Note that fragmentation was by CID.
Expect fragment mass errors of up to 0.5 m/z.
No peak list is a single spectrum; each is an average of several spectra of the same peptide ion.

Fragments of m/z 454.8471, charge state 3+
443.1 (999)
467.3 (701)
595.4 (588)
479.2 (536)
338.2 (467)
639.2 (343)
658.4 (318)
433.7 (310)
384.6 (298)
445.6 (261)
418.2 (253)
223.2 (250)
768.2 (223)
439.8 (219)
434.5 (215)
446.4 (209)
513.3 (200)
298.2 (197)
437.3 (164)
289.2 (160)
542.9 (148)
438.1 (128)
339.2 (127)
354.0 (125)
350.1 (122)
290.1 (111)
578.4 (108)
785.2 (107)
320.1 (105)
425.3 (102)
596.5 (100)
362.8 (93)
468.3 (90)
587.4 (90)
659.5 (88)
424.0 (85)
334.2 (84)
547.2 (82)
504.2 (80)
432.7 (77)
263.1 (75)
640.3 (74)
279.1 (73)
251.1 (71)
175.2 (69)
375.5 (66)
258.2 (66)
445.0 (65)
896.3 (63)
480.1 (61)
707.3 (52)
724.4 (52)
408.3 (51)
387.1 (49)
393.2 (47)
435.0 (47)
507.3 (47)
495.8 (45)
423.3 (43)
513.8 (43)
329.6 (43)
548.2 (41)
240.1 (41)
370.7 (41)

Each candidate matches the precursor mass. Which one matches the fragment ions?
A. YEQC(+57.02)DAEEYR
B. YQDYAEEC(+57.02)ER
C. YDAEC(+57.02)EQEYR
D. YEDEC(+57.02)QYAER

C, YDAEC(+57.02)EQEYR.

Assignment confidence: 99%
Ion assignments:
y1: 175.2
a2: 251.1
b2: 279.1
y4++: 298.2
b5++ or y2-H2O: 320.1
y2: 338.2
b3: 350.1
y5++: 362.8
b6++: 384.6
y6-H2O++: 433.7
b7-H2O++: 439.8
y6++: 443.1
y3: 467.3
y3 M+1: 468.3
b4: 479.2
b4 M+1: 480.1
b8-H2O++: 504.2
y7++: 507.3
b8++: 513.3
y8++: 542.9
y4: 595.4
y4 M+1: 596.5
b5: 639.2
b5 M+1: 640.3
y5-NH3: 707.3
y5: 724.4
b6: 768.2
b7: 896.3